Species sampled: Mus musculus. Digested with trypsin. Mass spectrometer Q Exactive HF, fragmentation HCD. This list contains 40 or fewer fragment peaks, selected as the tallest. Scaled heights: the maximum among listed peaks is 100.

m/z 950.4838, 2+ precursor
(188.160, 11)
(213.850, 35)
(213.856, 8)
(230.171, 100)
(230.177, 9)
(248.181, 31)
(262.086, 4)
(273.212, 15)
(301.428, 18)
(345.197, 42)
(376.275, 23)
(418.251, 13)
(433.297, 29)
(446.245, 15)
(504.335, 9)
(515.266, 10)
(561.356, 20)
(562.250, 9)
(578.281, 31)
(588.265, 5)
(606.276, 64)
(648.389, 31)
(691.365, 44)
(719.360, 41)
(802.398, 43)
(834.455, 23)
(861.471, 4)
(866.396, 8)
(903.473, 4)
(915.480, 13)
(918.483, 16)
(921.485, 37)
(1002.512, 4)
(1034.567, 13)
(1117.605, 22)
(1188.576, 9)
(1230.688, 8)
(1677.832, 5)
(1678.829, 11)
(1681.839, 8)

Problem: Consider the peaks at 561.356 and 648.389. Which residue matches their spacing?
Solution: The interval measures 87.033 and matches serine (S), residue mass 87.032.

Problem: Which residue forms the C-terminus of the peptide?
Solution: Lysine, written K.

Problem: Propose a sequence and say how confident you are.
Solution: (+229.16)-DTC(+57.02)IM(+15.99)ISGESGAGK(+229.16)
Estimated probability: 99%

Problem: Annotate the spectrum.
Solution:
| m/z | ion |
|---|---|
| 230.171 | tag ion |
| 262.086 | internal TC(+57.02) |
| 345.197 | b1 |
| 376.275 | y1 |
| 418.251 | a2 |
| 433.297 | y2 |
| 446.245 | b2 |
| 504.335 | y3 |
| 561.356 | y4 |
| 578.281 | a3 |
| 588.265 | b3-H2O |
| 606.276 | b3 |
| 648.389 | y5 |
| 691.365 | a4 |
| 719.360 | b4 |
| 802.398 | b5-CH4SO |
| 834.455 | y7 |
| 866.396 | b5 |
| 903.473 | y8-H2O |
| 915.480 | b6-CH4SO |
| 918.483 | p-CH4SO++ |
| 921.485 | y8 |
| 1002.512 | b7-CH4SO |
| 1034.567 | y9 |
| 1117.605 | y10-CH4SO |
| 1188.576 | b9-CH4SO |
| 1230.688 | y11-CH4SO |

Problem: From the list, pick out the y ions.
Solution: y1, y2, y3, y4, y5, y7, y8 and y9.

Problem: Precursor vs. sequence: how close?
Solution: Theory gives m/z 950.4814; the error is then +2.5 ppm.